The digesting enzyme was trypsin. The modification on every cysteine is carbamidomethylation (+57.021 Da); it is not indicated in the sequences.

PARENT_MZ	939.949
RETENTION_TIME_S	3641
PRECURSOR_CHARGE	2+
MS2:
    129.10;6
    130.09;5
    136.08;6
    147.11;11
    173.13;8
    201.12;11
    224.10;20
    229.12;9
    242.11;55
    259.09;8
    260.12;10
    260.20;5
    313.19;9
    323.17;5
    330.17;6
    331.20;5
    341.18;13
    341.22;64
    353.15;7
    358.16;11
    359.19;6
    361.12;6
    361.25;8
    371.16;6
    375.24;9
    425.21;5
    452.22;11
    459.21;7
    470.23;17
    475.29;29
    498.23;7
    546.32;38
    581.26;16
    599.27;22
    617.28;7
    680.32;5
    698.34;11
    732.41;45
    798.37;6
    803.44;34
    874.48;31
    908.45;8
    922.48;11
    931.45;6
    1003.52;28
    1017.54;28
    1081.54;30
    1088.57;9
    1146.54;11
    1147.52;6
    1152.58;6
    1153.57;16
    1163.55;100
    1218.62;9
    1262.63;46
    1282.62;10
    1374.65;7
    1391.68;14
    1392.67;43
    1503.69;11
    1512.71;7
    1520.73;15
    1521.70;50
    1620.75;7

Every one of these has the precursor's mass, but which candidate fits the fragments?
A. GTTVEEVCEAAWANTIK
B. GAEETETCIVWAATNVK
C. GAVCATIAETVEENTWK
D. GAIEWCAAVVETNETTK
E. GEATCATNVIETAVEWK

(A)
The matched b and y ions number 15 for A, 2 for B, 2 for C, 1 for D and 2 for E.

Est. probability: 0.99
Peak assignments:
1163.55: y10
242.11: b3-18
1262.63: y11
732.41: y6
546.32: y5
803.44: y7
874.48: y8
475.29: y4
1003.52: y9
599.27: b6-18
470.23: b5-18
1391.68: y12
341.18: b4-18
698.34: b7-18
201.12: TV internal
358.16: VEE internal
1503.69: y13-17
147.11: y1
260.12: b3
229.12: VE internal
173.13: TV-28 internal
259.09: EE internal
361.25: y3
1374.65: y12-17
459.21: TVEE internal
617.28: b6
330.17: TVE internal
129.10: y1-18
931.45: p-17^2
361.12: CEA internal
359.19: b4
331.20: a4
130.09: y1-17
260.20: y2